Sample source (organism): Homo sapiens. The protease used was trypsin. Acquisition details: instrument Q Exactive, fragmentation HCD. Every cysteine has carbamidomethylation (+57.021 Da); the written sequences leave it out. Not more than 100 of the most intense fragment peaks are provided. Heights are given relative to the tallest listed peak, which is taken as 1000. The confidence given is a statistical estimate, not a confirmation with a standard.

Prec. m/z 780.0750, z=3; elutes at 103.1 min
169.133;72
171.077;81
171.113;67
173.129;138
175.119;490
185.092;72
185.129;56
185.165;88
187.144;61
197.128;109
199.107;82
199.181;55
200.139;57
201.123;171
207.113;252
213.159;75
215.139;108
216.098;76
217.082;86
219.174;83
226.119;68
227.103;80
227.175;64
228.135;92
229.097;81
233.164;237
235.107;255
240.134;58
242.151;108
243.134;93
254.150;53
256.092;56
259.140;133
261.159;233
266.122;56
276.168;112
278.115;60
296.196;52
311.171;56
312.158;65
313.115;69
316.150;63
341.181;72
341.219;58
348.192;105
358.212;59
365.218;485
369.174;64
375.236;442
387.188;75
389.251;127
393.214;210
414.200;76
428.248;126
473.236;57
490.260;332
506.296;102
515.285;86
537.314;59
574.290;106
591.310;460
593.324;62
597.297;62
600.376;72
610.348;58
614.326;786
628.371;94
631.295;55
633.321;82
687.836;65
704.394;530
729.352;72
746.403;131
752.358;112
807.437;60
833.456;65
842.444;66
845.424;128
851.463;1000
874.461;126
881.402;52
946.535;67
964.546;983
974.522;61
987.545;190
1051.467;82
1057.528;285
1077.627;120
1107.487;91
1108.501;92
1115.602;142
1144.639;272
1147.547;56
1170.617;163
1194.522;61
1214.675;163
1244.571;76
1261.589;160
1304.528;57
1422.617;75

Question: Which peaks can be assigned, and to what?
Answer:
- 175.119: y1 +R
- 276.168: y2 +T
- 375.236: y3 +V
- 490.260: y4 +D
- 591.310: y5 +T
- 704.394: y6 +L
- 851.463: y7 +F
- 964.546: y8 +L
- 1077.627: y9 +I
- 428.248: b4
- 515.285: b5 +S
- 628.371: b6 +I
- 845.424: b8 +GC
- 1147.547: b11 +STN
- 1261.589: b12 +N
- 631.295: b12++
- 687.836: b13++ +I
- 874.461: b16++ +LFL
- 259.140: y2-NH3
- 358.212: y3-NH3
- 473.236: y4-NH3
- 574.290: y5-NH3
- 833.456: y7-H2O
- 946.535: y8-H2O
- 296.196: b3-NH3
- 610.348: b6-H2O
- 414.200: b8-H2O++
- 1244.571: b12-NH3
- 600.376: a6
- 171.113: internal-IG
- 173.129: internal-SI-CO
- 185.129: internal-IA
- 187.144: internal-LT-CO
- 197.128: internal-LT-H2O
- 199.181: internal-IL-CO
- 200.139: internal-NI-CO
- 201.123: internal-SI
- 215.139: internal-LT
- 216.098: internal-TN
- 217.082: internal-TD
- 227.175: internal-IL
- 228.135: internal-NI
- 233.164: internal-LF-CO
- 261.159: internal-LF
- 316.150: internal-DSI
- 341.219: internal-NIL
- 387.188: internal-IADS

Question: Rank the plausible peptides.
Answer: KIADSIGCSTNNILFLTDVTR
Confidence in the match: confident

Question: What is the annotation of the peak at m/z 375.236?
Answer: m/z 375.236: y3, the last 3 residues (VTR), charge 1+.

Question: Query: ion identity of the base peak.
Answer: The peak at m/z 851.463 belongs to y7, i.e. the last 7 residues (FLTDVTR), charge 1+.

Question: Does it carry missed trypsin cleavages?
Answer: No cut occurred after K1, so the count is 1.

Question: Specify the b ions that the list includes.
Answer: b4, b5, b6, b8, b11, b12, b13 and b16.